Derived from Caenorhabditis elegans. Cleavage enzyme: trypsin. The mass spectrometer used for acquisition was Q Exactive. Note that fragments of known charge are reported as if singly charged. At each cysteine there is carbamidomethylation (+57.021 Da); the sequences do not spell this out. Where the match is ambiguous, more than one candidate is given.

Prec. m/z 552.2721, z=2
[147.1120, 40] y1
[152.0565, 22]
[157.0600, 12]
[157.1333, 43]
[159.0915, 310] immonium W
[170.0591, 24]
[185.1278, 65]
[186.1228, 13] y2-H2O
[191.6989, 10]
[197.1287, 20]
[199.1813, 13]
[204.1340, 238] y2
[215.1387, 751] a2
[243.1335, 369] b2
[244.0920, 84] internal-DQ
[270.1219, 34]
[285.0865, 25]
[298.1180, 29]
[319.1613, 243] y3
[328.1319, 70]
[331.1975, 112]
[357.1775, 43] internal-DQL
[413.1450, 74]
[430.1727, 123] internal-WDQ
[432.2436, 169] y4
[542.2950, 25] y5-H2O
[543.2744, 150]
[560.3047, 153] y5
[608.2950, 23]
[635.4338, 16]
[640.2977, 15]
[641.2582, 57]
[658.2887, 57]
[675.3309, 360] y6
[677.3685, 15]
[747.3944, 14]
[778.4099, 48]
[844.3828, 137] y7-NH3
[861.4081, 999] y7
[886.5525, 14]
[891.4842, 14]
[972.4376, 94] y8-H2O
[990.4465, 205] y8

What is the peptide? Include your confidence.
IEWDQLDGK
Match probability: 99%
Alternative assignments: nothing close

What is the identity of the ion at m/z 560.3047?
m/z: 560.3047 | Ion: y5 | Description: the last 5 residues (QLDGK), charge 1+

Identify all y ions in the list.
y1, y2, y3, y4, y5, y6, y7 and y8.